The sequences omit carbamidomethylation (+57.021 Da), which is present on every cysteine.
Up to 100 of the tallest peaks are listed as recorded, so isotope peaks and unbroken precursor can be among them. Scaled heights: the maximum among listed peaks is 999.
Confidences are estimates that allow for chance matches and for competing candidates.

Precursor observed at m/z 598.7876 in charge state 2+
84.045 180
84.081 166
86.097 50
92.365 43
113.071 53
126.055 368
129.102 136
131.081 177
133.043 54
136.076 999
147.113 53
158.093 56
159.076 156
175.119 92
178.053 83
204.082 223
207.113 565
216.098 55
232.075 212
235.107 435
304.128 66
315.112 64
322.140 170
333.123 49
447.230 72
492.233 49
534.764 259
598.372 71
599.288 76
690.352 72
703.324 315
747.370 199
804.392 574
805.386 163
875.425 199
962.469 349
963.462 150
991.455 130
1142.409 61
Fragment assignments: 175.12 is y1 +R, 447.23 is y4 +NAS, 690.35 is y7 +GSV, 747.37 is y8 +G, 804.39 is y9 +G, 875.43 is y10 +A, 962.47 is y11 +S, 235.11 is b2 +YA, 322.14 is b3 +S, 158.09 is y1-NH3, 304.13 is b3-H2O, 207.11 is a2, 131.08 is internal AS-CO, 159.08 is internal AS, 216.10 is internal SAG, 136.08 is immonium Y
Rank 1: YASAGGGSVNASR (0.99)
Modified residues: none
Elemental formula: C48H77N17O19
Calculated monoisotopic mass: 1195.5582 Da
Precursor mass error: +2.1 ppm
Explained intensity: 58%
Bonds covered: 7 of 12
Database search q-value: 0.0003
Order not fixed by the main ion series: Y1-A2, G7-V9, N10-S12

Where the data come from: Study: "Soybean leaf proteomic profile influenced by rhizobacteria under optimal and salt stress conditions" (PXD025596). Source organism: Glycine max. Conditions of this sample: material: leaf; setting: growth chamber, vermiculite; time: 28 days after planting. Cleaved with trypsin. Acquisition instrument: Q Exactive HF.